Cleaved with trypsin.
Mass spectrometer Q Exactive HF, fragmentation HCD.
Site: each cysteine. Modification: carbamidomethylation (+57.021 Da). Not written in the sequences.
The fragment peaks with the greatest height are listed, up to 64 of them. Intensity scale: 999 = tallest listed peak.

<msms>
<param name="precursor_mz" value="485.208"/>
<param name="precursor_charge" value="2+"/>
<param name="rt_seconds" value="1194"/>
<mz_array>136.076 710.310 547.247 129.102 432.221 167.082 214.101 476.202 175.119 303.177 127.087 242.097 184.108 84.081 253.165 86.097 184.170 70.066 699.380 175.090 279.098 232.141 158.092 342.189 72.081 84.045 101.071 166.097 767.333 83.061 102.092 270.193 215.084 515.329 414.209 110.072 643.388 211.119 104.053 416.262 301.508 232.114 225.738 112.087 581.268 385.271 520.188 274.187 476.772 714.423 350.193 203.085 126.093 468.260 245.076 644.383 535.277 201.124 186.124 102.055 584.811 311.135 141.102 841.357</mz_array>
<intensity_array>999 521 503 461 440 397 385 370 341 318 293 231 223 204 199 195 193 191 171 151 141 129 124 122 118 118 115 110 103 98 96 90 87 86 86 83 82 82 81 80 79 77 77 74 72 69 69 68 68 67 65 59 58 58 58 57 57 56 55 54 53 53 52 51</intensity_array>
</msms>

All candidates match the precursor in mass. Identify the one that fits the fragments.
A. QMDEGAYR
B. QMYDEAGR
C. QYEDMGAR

B, sequence QMYDEAGR. For the b and y ions, the match counts are 3 for A, 7 for B and 3 for C.

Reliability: 99%
Peak annotations: imm E-18 at 84.045; a1 at 101.071; imm E at 102.055; imm M at 104.053; imm R-17 at 112.087; imm Y at 136.076; y1-17 at 158.092; y1 at 175.119; a2 at 232.114; y2 at 232.141; b2-18 at 242.097; int(DE) at 245.076; int(YD) at 279.098; y3 at 303.177; y4-18 at 414.209; y4 at 432.221; precursor-18^2 at 476.202; b4-18 at 520.188; y5 at 547.247; y6 at 710.310; y7 at 841.357